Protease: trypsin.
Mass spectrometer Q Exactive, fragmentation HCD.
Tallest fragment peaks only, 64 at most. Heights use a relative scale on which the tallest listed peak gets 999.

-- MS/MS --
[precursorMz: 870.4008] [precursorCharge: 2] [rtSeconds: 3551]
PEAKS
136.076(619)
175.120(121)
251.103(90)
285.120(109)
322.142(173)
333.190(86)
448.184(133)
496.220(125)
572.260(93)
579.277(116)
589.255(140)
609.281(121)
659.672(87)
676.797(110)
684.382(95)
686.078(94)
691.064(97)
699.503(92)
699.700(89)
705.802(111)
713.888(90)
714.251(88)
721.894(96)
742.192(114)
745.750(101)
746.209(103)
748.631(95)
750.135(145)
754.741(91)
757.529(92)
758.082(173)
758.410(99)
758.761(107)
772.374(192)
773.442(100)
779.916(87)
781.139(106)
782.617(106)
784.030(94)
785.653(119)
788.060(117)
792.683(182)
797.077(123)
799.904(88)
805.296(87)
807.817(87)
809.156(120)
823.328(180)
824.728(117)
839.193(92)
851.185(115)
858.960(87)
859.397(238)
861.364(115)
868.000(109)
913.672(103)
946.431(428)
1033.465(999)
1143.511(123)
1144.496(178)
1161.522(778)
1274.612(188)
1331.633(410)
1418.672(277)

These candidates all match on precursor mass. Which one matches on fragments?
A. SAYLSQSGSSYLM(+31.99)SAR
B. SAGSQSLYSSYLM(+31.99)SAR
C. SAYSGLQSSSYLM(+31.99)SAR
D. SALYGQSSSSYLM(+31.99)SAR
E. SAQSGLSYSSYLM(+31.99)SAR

Chosen: C (SAYSGLQSSSYLM(+31.99)SAR). b and y ion matches: 8 for A, 6 for B, 13 for C, 7 for D and 6 for E.

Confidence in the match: 0.90
Explained peaks: y1 175.120; y3 333.190; y4 496.220; y6 772.374; y7 859.397; y8 946.431; y9 1033.465; y10 1161.522; y11 1274.612; y12 1331.633; y13 1418.672; b3 322.142; b6 579.277; y10-H2O 1143.511; y10-NH3 1144.496; y10-H2O^2+ 572.260; b5-H2O 448.184; int. YS 251.103; imm. Y 136.076